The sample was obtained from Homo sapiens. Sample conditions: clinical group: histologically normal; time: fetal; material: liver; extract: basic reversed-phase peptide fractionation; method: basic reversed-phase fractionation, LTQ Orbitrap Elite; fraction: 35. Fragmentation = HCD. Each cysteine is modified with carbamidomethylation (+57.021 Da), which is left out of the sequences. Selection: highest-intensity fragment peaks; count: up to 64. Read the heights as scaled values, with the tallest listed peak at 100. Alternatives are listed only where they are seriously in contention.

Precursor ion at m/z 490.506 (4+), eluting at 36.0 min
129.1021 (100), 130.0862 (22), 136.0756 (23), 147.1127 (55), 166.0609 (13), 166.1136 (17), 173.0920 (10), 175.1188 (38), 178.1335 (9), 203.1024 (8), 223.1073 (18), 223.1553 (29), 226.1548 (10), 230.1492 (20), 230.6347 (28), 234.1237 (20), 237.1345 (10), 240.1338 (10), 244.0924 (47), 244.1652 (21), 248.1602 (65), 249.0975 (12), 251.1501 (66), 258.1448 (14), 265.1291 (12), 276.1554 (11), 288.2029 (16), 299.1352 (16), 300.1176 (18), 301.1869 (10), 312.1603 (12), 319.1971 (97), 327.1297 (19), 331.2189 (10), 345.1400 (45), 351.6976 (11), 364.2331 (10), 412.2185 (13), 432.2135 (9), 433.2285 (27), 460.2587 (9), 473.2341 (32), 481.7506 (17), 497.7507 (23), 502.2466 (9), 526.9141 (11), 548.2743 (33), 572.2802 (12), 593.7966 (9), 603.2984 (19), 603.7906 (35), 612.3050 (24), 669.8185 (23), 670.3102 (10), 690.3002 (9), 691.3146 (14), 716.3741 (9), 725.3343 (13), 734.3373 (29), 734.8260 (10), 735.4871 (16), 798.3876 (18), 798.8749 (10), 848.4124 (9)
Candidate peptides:
* LHLKEDQTEYLEERR	firm, 99%
Modifications: none; Formula: C84H135N25O29; Matched intensity: 40%; Backbone bonds with an ion: 12 of 14; Observed mass: 1957.995 Da
Fragment ions: 175.1188 (y1), 331.2189 (y2), 166.1136 (y2++), 460.2587 (y3), 230.6347 (y3++), 351.6976 (y5++), 433.2285 (y6++), 497.7507 (y7++), 548.2743 (y8++), 612.3050 (y9++), 669.8185 (y10++), 734.3373 (y11++), 798.3876 (y12++), 251.1501 (b2), 364.2331 (b3), 572.2802 (y4-NH3), 603.2984 (y9-H2O++), 603.7906 (y9-NH3++), 725.3343 (y11-H2O++), 223.1553 (a2), 327.1297 (internal DQT-H2O), 345.1400 (internal DQT), 136.0756 (imm. Y)